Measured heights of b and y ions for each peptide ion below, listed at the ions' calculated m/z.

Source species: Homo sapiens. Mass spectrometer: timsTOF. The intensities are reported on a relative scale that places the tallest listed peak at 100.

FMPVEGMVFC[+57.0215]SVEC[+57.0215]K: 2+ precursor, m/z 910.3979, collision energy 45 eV
279.12, 63 <b2+>
307.14, 59 <y2+>
376.17, 33 <b3+>
436.19, 40 <y3+>
475.24, 12 <b4+>
535.25, 65 <y4+>
604.28, 67 <b5+>
622.29, 54 <y5+>
661.30, 36 <b6+>
782.32, 67 <y6+>
792.34, 62 <b7+>
891.41, 37 <b8+>
929.39, 90 <y7+>
1028.45, 100 <y8+>
1159.49, 21 <y9+>
1216.52, 76 <y10+>
1345.56, 19 <y11+>
1444.63, 22 <y12+>
1541.68, 7 <y13+>

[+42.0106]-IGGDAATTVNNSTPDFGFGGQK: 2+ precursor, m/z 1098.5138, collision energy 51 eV
389.21, 51 <y4+>
593.30, 81 <y6+>
628.29, 62 <b7+>
942.45, 33 <b10+>
952.45, 100 <y9+>
1244.58, 66 <b13+>

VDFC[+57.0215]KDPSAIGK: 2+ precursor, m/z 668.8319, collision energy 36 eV
204.13, 40 <y2+>
362.17, 83 <b3+>
388.26, 62 <y4+>
572.34, 67 <y6+>
687.37, 78 <y7+>
765.32, 100 <b6+>
815.46, 36 <y8+>
949.41, 58 <b8+>
975.49, 36 <y9+>
1020.45, 48 <b9+>
1122.56, 98 <y10+>

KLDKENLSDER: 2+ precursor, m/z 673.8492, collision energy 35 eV
304.16, 100 <y2+>
357.21, 63 <b3+>
485.31, 91 <b4+>
506.22, 66 <y4+>
614.35, 8 <b5+>
619.30, 24 <y5+>
728.39, 14 <b6+>
733.35, 35 <y6+>
841.48, 13 <b7+>
862.39, 48 <y7+>
928.51, 8 <b8+>
990.49, 11 <y8+>
1043.54, 41 <b9+>
1105.51, 28 <y9+>
1172.58, 32 <b10+>
1218.60, 27 <y10+>

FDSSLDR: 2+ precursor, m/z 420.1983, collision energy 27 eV
290.15, 4 <y2+>
350.13, 11 <b3+>
403.23, 12 <y3+>
437.17, 10 <b4+>
490.26, 24 <y4+>
577.29, 94 <y5+>
665.28, 1 <b6+>
692.32, 100 <y6+>

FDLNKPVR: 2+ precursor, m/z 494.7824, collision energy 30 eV
263.10, 31 <b2+>
274.19, 16 <y2+>
371.24, 59 <y3+>
376.19, 19 <b3+>
490.23, 7 <b4+>
499.34, 48 <y4+>
613.38, 100 <y5+>
726.46, 44 <y6+>
814.45, 8 <b7+>
841.49, 19 <y7+>

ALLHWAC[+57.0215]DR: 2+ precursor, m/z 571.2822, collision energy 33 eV
435.27, 9 <b4+>
450.18, 55 <y3+>
521.21, 52 <y4+>
621.35, 10 <b5+>
692.39, 17 <b6+>
707.29, 100 <y5+>
844.35, 29 <y6+>
957.44, 14 <y7+>

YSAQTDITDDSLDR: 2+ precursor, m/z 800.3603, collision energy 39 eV
251.10, 67 <b2+>
290.15, 55 <y2+>
322.14, 59 <b3+>
403.23, 66 <y3+>
450.20, 63 <b4+>
490.26, 42 <y4+>
551.25, 7 <b5+>
605.29, 41 <y5+>
666.27, 8 <b6+>
720.32, 39 <y6+>
779.36, 33 <b7+>
821.36, 96 <y7+>
934.45, 100 <y8+>
1049.47, 58 <y9+>
1150.52, 34 <y10+>
1278.58, 37 <y11+>

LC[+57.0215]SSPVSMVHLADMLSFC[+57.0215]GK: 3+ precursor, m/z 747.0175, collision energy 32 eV
274.12, 60 <b2+>
364.16, 64 <y3+>
598.27, 54 <y5+>
689.34, 47 <y12++>
798.37, 100 <y14++>
842.39, 72 <y7+>
896.43, 43 <y16++>
939.95, 69 <y17++>
983.47, 83 <y18++>
1028.45, 41 <y9+>
1063.48, 27 <y19++>
1141.54, 19 <y10+>
1278.60, 28 <y11+>
1377.67, 15 <y12+>